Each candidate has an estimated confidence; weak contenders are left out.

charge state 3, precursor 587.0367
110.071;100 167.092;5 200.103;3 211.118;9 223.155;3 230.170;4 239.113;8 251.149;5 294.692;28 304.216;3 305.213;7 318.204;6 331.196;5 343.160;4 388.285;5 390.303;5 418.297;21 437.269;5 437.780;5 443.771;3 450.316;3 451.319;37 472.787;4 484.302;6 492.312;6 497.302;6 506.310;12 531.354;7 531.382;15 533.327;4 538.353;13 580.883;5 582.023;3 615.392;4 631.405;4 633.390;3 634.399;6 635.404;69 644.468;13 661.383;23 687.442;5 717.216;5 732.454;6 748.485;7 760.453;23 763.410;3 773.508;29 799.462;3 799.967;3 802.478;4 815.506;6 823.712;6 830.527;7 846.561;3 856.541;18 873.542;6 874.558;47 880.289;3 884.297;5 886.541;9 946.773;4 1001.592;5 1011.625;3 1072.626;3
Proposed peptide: (+304.21)-LLLETHLPSK(+304.21)
Estimated confidence: 99%
Chemical formula: C69[13C]14H141N15[15N]4O21; Precursor error: -1.0 ppm; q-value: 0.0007; Source protein: Nucleolar protein 56 (NOP56, O00567); Species: Homo sapiens; Measured neutral mass: 1758.088 Da; Residues the ladder does not order: none
Interpreted peaks: imm(H) 110.07; int TH-CO 211.12; int HL-CO 223.16; int TH 239.11; int HL 251.15; cleaved tag 305.21; y3^2+ 318.20; a1 390.30; b1 418.30; y1 451.32; b6-H2O^2+ 497.30; b6^2+ 506.31; b2 531.38; y2 538.35; y3 635.40; b3 644.47; y4 748.49; b4 773.51; a5 846.56; b5-H2O 856.54; b5 874.56; b6 1011.63
Probably co-isolated: (+304.21)-LDQVIAGAVHK(+304.21), 3+, precursor 587.03. Ions: b2 533.33; b3 661.38; y3 687.44; b4 760.45; y5 815.51; y6 886.54; b7 1001.59; b8 1072.63

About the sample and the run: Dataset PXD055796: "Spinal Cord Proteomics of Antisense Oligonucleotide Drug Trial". The sample is from Homo sapiens. Recorded for this sample: run type: fraction series; material: spinal cord tissue; extract: high-pH reversed-phase peptide fraction; fraction: 24. The protease used was trypsin. Setup: Orbitrap Astral, HCD.